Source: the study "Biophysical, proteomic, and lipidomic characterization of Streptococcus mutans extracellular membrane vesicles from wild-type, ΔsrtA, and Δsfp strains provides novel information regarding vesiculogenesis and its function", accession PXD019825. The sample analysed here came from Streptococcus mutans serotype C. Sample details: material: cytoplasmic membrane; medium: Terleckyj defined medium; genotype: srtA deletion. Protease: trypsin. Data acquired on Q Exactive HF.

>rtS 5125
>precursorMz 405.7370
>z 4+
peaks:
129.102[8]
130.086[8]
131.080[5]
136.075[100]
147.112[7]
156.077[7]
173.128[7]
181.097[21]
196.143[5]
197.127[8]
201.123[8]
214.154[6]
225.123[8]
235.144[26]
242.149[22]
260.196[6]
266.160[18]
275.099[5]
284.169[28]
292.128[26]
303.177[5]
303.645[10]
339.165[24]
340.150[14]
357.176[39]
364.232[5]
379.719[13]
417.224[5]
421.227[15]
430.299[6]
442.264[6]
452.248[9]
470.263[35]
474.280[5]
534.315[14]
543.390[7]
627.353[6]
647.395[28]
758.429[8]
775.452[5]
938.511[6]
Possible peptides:
1. QLDLLVYQILHHK | high
PTMs: none | Formula: C76H122N20O19 | Calculated mass: 1618.9195 Da | Precursor mass error: -0.4 ppm | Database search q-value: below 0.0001 | Source protein: Chromosome partition protein Smc (smc, A0AAX1K2Y6) | Organism: Streptococcus mutans | Residues the ladder does not order: Q1-L2, L5-V6
Ion assignments:
y_1-H2O: 129.102
y_1-NH3: 130.086
immonium Y: 136.075
y_1: 147.112
a_2: 214.154
b_2-NH3: 225.123
b_2: 242.149
y_2-H2O: 266.160
y_2: 284.169
int(YQ): 292.128
b_3-H2O: 339.165
b_3-NH3: 340.150
b_3: 357.176
int(ILH): 364.232
y_6-NH3++: 379.719
y_3: 421.227
a_4: 442.264
b_4-H2O: 452.248
b_4: 470.263
y_4: 534.315
y_5: 647.395
y_6-NH3: 758.429
y_6: 775.452
y_7: 938.511